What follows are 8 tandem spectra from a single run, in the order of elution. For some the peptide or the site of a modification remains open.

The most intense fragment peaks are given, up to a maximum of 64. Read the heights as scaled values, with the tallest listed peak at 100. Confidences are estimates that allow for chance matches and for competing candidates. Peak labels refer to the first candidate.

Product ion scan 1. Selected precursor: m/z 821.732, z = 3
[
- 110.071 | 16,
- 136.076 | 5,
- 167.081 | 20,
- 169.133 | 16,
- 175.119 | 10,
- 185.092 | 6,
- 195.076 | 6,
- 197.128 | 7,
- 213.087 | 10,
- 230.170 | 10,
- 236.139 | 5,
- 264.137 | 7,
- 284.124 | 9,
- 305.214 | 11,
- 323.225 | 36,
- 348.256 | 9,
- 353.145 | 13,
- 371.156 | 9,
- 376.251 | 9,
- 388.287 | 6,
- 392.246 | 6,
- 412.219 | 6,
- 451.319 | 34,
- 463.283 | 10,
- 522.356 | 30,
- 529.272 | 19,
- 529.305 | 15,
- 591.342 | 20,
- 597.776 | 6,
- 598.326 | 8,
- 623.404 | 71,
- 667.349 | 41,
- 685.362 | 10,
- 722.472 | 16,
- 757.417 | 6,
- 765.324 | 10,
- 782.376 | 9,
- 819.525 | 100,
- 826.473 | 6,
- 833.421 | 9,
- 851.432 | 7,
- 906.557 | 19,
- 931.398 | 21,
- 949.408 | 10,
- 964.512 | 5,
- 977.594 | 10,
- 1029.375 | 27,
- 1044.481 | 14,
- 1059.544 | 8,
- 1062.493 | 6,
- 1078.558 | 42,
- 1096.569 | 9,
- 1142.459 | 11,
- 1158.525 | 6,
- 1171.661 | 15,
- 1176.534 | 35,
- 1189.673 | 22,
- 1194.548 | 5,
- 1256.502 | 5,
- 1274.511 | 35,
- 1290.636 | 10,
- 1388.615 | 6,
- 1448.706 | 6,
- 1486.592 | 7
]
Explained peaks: y5 = 819.525; y3 = 623.404; b8 = 1274.511; b8-H3PO4 = 1176.534; y1 = 451.319; y2 = 522.356; b6-H2O = 1029.375; y9 = 1189.673; internal-PS-H2O = 167.081; y6 = 906.557; y4 = 722.472; internal-PV-CO = 169.133; immonium H = 110.071; b2 = 529.305; y9-H2O = 1171.661; b7-H2O = 1142.459; whole tag = 305.214; b4-H3PO4 = 765.324; y7 = 977.594; b6-H3PO4 = 949.408; internal-PD = 213.087; internal-PDAS = 371.156; internal-PDA = 284.124; b3-H3PO4 = 598.326; b10 = 1486.592; internal-PV = 197.128; b1 = 392.246; internal-PS = 185.092; b7-H3PO4 = 1062.493; b10-H3PO4 = 1388.615; internal-PSLN = 412.219; b8-H2O = 1256.502
Peptide call: [TMTpro]-SHS[Phospho]S[Phospho]PSLNPDASPVTAK[TMTpro]
How sure: 80%
Could also be: [TMTpro]-SHSS[Phospho]PS[Phospho]LNPDASPVTAK[TMTpro] (confidence 10%); [TMTpro]-SHS[Phospho]SPS[Phospho]LNPDASPVTAK[TMTpro] (confidence 5%)
Species: Rattus norvegicus
Precursor neutral mass: 2462.174 Da

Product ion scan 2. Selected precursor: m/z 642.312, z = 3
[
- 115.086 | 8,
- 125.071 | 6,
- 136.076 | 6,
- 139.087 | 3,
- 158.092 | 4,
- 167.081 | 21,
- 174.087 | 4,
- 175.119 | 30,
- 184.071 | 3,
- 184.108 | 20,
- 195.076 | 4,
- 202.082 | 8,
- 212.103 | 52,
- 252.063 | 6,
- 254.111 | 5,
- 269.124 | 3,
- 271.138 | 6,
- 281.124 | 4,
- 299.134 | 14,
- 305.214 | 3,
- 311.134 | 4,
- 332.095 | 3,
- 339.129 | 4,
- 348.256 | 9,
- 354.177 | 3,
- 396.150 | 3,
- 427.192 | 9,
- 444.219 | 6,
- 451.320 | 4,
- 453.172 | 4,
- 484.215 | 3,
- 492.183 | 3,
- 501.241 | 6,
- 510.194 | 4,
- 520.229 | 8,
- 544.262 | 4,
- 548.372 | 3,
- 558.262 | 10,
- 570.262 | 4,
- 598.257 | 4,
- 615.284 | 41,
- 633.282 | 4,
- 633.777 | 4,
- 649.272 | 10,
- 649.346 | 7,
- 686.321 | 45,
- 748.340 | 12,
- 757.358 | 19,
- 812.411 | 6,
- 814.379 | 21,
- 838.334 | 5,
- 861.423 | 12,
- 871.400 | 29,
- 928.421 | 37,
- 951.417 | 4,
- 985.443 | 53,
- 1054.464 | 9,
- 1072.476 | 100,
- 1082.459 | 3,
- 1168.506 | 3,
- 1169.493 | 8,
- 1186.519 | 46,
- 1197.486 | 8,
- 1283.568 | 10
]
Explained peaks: no ion series assigned
Peptide call: unassigned
Precursor neutral mass: 1923.914 Da

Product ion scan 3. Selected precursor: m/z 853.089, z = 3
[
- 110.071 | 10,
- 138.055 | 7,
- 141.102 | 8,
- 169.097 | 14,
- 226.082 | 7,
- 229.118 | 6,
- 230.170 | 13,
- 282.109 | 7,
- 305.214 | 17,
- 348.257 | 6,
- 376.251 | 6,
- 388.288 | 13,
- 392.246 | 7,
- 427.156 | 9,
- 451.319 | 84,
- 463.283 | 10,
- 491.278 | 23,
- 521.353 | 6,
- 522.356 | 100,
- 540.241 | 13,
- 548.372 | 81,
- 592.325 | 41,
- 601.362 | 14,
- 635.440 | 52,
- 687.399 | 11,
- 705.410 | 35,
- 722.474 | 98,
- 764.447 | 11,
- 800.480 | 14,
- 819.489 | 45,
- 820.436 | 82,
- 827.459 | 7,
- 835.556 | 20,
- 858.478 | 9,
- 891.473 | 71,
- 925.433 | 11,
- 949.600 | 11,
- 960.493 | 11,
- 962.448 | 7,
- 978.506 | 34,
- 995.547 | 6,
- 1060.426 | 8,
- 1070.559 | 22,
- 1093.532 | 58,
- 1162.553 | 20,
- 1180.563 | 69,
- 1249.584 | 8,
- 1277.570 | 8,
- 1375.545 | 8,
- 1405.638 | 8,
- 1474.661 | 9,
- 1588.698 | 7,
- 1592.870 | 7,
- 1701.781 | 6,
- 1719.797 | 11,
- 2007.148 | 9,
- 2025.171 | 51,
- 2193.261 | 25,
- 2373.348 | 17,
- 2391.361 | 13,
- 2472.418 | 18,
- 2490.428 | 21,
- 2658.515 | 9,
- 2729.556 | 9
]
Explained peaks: y2 = 522.356; y4 = 722.474; y1 = 451.319; b5 = 820.436; b6 = 891.473; b9 = 1180.563; b8 = 1093.532; y3 = 635.440; b3 = 592.325; b4 = 705.410; b7 = 978.506; b9-H2O = 1162.553; y5 = 835.556; whole tag = 305.214; y14-H2O = 1719.797; b7-H2O = 960.493; b4-H2O = 687.399; y6 = 949.600; b2 = 463.283; b10-H2O = 1249.584; b1 = 392.246; internal-LD = 229.118
Peptide call: [TMTpro]-SAELDASDSSSS[Phospho]SNLSLAK[TMTpro]
How sure: 30%
Could also be: [TMTpro]-SAELDASDSSS[Phospho]SSNLSLAK[TMTpro] (confidence 30%); [TMTpro]-SAELDASDSSSSS[Phospho]NLSLAK[TMTpro] (confidence 25%); [TMTpro]-SAELDASDSS[Phospho]SSSNLSLAK[TMTpro] (confidence 5%)
Species: Rattus norvegicus
Precursor neutral mass: 2556.245 Da

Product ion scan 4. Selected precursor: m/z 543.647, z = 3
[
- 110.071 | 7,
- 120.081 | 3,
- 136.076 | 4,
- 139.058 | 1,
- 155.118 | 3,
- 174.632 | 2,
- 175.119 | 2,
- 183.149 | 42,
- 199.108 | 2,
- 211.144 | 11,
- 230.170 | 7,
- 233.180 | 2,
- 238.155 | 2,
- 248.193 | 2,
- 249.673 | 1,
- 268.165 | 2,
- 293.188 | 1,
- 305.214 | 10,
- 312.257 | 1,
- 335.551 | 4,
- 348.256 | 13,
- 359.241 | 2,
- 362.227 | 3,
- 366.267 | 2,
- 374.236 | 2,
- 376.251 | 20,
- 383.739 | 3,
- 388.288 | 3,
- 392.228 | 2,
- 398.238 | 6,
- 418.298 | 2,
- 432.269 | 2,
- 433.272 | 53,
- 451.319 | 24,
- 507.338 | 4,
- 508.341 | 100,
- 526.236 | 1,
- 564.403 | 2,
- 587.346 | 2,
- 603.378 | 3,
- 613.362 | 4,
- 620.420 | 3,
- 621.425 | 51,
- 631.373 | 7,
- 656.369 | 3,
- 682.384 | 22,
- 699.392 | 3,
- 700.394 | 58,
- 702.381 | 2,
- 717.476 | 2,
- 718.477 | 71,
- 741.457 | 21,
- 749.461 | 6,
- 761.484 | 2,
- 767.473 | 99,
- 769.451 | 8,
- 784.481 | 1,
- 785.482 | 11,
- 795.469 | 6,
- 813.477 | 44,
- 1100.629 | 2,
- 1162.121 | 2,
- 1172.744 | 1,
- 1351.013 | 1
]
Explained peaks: y2 = 508.341; y4 = 718.477; b5-H3PO4 = 700.394; b2 = 433.272; y3 = 621.425; b6-H3PO4 = 813.477; internal-LP-CO = 183.149; y1 = 451.319; b1 = 376.251; a1 = 348.256; internal-LP = 211.144; whole tag = 305.214; b4 = 631.373; b4-H2O = 613.362; a4 = 603.378; internal-PLG = 268.165; internal-PT = 199.108
Peptide call: [TMTpro]-AGPTS[Phospho]LPLGK[TMTpro]
How sure: 98%
Formula: C58[13C]14H124N13[15N]4O22P
Species: Rattus norvegicus
Precursor neutral mass: 1627.919 Da
Order not shown by the fragments: P3-T4, S5-L6

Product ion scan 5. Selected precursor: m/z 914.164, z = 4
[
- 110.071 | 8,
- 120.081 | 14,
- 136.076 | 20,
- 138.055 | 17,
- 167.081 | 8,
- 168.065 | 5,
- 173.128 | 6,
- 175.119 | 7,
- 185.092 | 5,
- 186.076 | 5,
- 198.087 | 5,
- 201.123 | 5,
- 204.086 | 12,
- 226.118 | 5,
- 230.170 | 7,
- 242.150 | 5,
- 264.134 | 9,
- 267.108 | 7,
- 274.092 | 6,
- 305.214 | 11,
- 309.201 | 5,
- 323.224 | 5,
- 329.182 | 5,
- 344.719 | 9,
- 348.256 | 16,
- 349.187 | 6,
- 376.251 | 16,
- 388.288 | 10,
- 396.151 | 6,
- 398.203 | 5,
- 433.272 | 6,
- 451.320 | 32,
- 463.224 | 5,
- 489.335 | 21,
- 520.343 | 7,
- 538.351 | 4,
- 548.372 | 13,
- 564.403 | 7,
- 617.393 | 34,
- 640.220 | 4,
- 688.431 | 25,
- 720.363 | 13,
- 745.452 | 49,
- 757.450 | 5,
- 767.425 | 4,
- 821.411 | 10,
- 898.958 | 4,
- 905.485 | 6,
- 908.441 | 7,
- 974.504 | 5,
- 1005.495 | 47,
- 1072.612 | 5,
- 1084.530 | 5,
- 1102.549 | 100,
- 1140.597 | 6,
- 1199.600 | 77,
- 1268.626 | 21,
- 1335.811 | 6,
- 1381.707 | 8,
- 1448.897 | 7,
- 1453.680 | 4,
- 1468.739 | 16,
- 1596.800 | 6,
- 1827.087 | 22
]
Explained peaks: y11 = 1102.549; y12 = 1199.600; b5 = 745.452; y10 = 1005.495; b3 = 617.393; b4 = 688.431; y13-H3PO4 = 1268.626; b2 = 489.335; a1 = 348.256; b1 = 376.251; y15-H3PO4 = 1468.739; y7 = 720.363; whole tag = 305.214; y8 = 821.411; y14-H3PO4 = 1381.707; internal-PS-H2O = 167.081; y1 = 175.119; y9 = 908.441; internal-SL-CO = 173.128; y16-H3PO4 = 1596.800; b6 = 905.485; internal-IQ = 242.150; internal-SL = 201.123; y4 = 463.224; y11-H2O = 1084.530; b7-H3PO4 = 974.504; internal-SLQ = 329.182; internal-PS = 185.092; y18-H3PO4^2+ = 898.958
Peptide call: [TMTpro]-AIQAGC[Carbamidomethyl]S[Phospho]QEEDSVSLQSLS[Phospho]PPPSTGSLSNSR
How sure: 65%
Could also be: [TMTpro]-AIQAGC[Carbamidomethyl]SQEEDS[Phospho]VSLQSLS[Phospho]PPPSTGSLSNSR (confidence 25%); [TMTpro]-AIQAGC[Carbamidomethyl]SQEEDSVS[Phospho]LQSLS[Phospho]PPPSTGSLSNSR (confidence 5%)
Species: Rattus norvegicus
Precursor neutral mass: 3652.627 Da

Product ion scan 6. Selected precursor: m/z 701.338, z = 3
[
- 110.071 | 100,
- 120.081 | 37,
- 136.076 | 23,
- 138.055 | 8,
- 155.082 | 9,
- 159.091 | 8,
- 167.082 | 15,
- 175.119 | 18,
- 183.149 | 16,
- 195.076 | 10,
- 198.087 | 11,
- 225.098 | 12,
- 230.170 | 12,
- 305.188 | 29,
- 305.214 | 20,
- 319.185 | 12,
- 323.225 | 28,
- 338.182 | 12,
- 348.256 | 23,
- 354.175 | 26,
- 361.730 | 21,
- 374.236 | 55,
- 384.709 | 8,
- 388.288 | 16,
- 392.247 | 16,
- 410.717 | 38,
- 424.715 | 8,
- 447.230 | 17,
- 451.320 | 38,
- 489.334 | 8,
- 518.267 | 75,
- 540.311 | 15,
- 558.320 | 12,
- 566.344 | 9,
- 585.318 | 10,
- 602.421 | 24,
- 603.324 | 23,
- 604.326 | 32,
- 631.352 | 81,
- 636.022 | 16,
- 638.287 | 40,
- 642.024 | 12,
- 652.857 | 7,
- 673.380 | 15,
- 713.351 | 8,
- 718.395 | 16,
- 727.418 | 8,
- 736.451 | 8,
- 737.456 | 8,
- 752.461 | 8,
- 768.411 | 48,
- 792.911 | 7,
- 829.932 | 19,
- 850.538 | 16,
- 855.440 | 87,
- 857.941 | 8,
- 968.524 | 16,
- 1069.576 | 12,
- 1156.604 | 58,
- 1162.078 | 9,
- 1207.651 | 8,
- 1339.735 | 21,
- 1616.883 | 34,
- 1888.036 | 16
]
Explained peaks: immonium H = 110.071; y9 = 855.440; y7 = 631.352; y6 = 518.267; y12 = 1156.604; y8 = 768.411; b3-H3PO4 = 638.287; whole tag = 305.214; y1 = 175.119; y5 = 447.230; y10 = 968.524; y11 = 1069.576; internal-LSH = 338.182; internal-SH = 225.098; y8^2+ = 384.709
Peptide call: [TMTpro]-S[Phospho]PS[Phospho]PISTLSHLAGSAGR
How sure: 95%
Formula: C77[13C]7H143N23[15N]2O33P2
Species: Rattus norvegicus
Precursor neutral mass: 2100.992 Da
Order not shown by the fragments: S1-I5, G13-G16

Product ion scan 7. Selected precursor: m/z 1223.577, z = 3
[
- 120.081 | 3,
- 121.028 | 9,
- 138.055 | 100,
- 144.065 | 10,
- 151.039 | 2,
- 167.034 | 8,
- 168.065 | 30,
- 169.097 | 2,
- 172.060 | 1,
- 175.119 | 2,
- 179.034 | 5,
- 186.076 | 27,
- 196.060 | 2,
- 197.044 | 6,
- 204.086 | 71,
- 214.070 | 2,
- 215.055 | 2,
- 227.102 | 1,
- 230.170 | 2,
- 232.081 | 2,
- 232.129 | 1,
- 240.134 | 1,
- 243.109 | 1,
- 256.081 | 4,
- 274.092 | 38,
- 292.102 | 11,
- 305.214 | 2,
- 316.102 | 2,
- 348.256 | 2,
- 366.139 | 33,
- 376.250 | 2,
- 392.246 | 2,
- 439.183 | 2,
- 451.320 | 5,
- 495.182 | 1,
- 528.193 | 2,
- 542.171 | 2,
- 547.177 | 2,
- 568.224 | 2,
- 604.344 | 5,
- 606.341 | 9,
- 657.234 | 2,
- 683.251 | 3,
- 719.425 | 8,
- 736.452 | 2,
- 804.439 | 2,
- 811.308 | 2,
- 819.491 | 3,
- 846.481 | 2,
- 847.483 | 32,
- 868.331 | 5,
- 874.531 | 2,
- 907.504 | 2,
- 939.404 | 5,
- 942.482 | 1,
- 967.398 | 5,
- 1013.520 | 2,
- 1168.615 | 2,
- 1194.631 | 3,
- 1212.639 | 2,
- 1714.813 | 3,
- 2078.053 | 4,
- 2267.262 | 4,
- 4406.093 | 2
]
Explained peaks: b5 = 847.483; b3 = 606.341; b4 = 719.425; immonium F = 120.081; a5 = 819.491; b13 = 1714.813; whole tag = 305.214; b1 = 392.246; y2 = 232.129
Peptide call: [TMTpro]-SVDIQPPEDEDQGVPLSS[Phospho]IEQTVNQEFANV
How sure: 25%
Could also be: [TMTpro]-SVDIQPPEDEDQGVPLS[Phospho]SIEQTVNQEFANV (confidence 20%); [TMTpro]-SVDIQPPEDEDQGVPLSSIEQT[Phospho]VNQEFANV (confidence 15%)
Precursor neutral mass: 3667.709 Da

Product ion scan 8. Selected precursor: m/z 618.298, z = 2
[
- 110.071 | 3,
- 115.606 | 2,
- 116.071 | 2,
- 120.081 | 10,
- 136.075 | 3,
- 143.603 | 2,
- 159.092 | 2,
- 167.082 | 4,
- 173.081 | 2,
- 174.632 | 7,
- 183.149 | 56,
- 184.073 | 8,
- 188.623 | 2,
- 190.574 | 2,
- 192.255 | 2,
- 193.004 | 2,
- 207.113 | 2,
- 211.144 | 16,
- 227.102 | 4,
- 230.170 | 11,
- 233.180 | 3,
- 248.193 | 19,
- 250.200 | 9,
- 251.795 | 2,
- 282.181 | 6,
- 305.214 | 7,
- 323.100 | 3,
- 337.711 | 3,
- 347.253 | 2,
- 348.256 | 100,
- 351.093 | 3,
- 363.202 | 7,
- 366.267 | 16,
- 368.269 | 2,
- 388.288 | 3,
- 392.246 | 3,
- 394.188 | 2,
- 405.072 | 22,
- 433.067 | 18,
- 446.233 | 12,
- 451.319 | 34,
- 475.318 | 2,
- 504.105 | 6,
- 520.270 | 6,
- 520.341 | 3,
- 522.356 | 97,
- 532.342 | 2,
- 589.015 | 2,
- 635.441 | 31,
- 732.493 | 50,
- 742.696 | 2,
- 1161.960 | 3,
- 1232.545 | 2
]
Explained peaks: no ion series assigned
Peptide call: none found
Precursor neutral mass: 1234.581 Da

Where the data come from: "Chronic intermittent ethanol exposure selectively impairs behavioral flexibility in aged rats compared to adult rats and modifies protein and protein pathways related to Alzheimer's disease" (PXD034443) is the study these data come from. Species of origin: Rattus norvegicus. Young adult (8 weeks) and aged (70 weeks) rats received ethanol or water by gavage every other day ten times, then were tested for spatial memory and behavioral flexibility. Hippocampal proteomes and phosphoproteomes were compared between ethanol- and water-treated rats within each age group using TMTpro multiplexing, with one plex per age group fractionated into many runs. The sample: material: hippocampus; time: aged (70 weeks old at start); extract: phosphopeptide enrichment; tmt mix: ethanol gavage and water gavage rats; fraction: 5. The digesting enzyme was trypsin. Measured on Q Exactive HF.